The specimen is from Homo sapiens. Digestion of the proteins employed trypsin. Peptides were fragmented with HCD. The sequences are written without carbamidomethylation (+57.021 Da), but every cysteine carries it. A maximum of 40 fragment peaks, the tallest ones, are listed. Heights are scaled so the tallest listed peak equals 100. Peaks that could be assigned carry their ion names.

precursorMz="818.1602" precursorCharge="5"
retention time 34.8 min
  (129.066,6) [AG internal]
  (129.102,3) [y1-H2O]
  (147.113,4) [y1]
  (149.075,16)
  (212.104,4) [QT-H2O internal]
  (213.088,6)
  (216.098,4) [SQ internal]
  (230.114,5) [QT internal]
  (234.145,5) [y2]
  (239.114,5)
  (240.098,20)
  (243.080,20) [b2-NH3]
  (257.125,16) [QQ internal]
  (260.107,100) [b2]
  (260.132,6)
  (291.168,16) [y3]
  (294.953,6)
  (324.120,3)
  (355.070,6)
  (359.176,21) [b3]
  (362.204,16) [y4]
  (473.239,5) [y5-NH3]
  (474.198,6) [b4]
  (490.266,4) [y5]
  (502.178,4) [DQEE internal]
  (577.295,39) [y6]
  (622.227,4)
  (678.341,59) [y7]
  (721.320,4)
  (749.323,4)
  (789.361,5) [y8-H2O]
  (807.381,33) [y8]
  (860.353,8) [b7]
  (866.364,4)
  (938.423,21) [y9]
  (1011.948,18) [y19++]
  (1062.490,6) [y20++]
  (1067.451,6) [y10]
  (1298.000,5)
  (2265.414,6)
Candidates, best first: {"MQVDQEEPHVEEQQQQTPAENKAESEEMETSQAGSK": "90%"}
Modifications: none
Chemical formula: C164H260N48O70S2
Calculated mass: 4085.7702 Da
Precursor error: -1.4 ppm
Explained intensity: 82%
Species: Homo sapiens
Measured neutral mass: 4085.765 Da